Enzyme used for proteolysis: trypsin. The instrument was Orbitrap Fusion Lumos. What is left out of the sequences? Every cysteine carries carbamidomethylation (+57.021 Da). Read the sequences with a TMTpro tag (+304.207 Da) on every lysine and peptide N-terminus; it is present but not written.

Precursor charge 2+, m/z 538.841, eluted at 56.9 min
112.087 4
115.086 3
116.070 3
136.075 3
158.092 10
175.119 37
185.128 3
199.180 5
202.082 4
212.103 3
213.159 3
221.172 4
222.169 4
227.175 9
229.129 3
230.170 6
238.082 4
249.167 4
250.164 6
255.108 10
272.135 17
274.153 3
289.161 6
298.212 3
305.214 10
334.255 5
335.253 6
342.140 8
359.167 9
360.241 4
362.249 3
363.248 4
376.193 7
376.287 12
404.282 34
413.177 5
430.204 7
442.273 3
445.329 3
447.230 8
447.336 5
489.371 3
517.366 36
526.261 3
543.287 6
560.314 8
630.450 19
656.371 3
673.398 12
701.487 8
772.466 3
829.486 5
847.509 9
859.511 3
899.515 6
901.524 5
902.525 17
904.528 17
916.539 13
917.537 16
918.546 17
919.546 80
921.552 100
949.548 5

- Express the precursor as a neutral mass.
  By the relation M = (m/z − 1.00728) × 2, M is 1075.667 Da.

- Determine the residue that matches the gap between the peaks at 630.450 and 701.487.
  A difference of 71.037 is observed; it matches alanine (A), residue mass 71.037.

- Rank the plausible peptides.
  VILASNR
Est. probability: 99%

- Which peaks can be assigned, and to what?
  - 112.09: immonium R-NH3
- 158.09: y1-NH3
- 175.12: y1
- 272.14: y2-NH3
- 289.16: y2
- 298.21: internal ILA
- 305.21: tag ion
- 359.17: y3-NH3
- 376.19: y3
- 376.29: a1
- 404.28: b1
- 430.20: y4-NH3
- 447.23: y4
- 489.37: a2
- 517.37: b2
- 543.29: y5-NH3
- 560.31: y5
- 630.45: b3
- 656.37: y6-NH3
- 673.40: y6
- 701.49: b4

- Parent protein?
  Protein transport protein Sec61 subunit alpha isoform 2 (Sec61a2, Q9JLR1), residues 67 to 73 (not unique: other genes encoding it, 1).

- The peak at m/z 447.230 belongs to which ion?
  The ion at m/z 447.230 is y4, corresponding to the last 4 residues (ASNR), charge 1+.